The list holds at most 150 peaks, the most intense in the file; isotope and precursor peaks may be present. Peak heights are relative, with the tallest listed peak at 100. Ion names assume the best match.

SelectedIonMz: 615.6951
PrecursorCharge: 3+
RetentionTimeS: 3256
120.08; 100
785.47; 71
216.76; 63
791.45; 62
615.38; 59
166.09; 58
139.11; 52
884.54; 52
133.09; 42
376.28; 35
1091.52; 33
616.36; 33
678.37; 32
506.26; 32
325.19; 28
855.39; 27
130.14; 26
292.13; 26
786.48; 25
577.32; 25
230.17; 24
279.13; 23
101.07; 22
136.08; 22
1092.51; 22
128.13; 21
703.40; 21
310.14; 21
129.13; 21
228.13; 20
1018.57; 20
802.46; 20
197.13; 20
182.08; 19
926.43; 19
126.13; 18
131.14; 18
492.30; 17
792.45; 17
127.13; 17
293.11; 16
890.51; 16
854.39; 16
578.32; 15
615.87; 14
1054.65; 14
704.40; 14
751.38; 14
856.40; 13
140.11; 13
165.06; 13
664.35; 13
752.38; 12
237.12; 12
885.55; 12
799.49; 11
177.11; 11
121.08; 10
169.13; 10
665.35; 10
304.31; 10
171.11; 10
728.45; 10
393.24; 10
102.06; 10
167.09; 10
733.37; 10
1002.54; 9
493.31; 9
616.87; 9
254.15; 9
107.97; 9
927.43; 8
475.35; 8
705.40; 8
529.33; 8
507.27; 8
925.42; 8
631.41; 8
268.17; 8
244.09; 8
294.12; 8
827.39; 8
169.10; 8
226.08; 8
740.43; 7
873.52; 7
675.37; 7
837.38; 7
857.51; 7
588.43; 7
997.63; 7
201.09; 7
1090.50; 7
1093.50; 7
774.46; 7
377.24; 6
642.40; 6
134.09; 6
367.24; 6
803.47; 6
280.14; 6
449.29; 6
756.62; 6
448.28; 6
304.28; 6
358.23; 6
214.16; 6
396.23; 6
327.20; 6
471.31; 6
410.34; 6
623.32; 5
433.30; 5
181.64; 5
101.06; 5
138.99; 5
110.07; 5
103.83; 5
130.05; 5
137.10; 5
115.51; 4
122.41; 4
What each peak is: Imm-Q 101.07, reporter 126.13, reporter 127.13, reporter 128.13, reporter 129.13, reporter 130.14, reporter 131.14, Imm-Y 136.08, y1 182.08, tag ion 230.17, y2-18 292.13, y2-17 293.11, y2-17 M+1 294.12, y2 310.14, b1 358.23, b2 471.31, y4 506.26, y4 M+1 507.27, b5 728.45, b6 785.47, b6 M+1 786.48, b7 884.54, b7 M+1 885.55, b8 997.63, b9 1054.65
Assignment: (tmt)-QLGSLGVLGITAPVQY
P(correct): 0.99
Mods: a TMT 6/10/11-plex tag on the N-terminus | Monoisotopic mass: 1844.0610 Da | Cleavages seen: 10 of 15 | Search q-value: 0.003 | Protein match: Isovaleryl-CoA dehydrogenase, mitochondrial (Ivd, P12007) | Residues: 84-99 | Taxon: Rattus norvegicus | Measured neutral mass: 1844.063 Da | Cleavage: one end was not made by the enzyme | Residues the ladder does not order: G3-L5, I10-A12, P13-V14

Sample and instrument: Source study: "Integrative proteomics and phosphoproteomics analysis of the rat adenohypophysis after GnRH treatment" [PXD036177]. Sample origin: Rattus norvegicus. Sample conditions: material: adenohypophysis; multiplexed conditions: negative control and GnRH (gonadorelin) treated. Digestion protease: trypsin. Precursors were fragmented using HCD; instrument: Q Exactive HF.